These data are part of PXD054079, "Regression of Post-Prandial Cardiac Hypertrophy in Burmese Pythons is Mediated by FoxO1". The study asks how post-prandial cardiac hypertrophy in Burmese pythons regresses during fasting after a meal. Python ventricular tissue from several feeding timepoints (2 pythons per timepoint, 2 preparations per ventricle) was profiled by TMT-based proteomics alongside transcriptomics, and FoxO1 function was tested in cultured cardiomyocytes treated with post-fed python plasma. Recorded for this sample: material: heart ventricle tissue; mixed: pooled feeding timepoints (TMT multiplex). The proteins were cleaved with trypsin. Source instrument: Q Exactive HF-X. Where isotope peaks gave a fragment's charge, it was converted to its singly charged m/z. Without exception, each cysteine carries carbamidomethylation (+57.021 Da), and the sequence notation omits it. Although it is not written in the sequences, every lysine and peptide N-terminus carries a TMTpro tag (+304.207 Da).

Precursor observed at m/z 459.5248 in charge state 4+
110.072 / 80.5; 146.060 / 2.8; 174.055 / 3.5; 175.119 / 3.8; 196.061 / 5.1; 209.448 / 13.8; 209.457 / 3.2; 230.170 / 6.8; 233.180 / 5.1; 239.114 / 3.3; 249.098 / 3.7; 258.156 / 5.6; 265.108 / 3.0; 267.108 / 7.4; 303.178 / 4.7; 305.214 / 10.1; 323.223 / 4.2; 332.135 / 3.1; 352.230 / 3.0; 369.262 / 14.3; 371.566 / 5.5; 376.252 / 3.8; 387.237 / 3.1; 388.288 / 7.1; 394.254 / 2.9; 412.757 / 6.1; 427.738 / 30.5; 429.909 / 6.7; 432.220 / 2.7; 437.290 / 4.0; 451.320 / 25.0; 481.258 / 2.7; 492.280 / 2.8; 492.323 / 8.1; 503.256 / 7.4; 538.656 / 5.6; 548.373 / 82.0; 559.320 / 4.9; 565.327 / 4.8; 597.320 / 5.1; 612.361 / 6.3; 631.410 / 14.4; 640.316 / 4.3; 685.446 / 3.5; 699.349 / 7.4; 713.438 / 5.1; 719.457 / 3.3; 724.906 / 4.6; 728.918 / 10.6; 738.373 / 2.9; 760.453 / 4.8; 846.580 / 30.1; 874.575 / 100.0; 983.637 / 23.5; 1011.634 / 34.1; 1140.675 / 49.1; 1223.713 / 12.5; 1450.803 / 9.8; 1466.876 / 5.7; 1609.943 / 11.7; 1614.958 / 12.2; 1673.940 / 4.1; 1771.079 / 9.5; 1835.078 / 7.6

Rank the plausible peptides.
  KHHEM(+15.99)PK, near certain, 99%

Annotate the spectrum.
[(110.072, "imm(H)"), (239.114, "internal HE-CO"), (249.098, "internal HE-H2O"), (267.108, "internal HE"), (305.214, "intact tag"), (369.262, "b1²⁺"), (429.909, "b5³⁺"), (451.320, "y1"), (481.258, "y5²⁺"), (548.373, "y2"), (612.361, "precursor³⁺"), (631.410, "y3-CH4SO"), (760.453, "y4-CH4SO"), (846.580, "a2"), (874.575, "b2"), (983.637, "a3"), (1011.634, "b3"), (1140.675, "b4"), (1223.713, "b5-CH4SO"), (1835.078, "precursor")]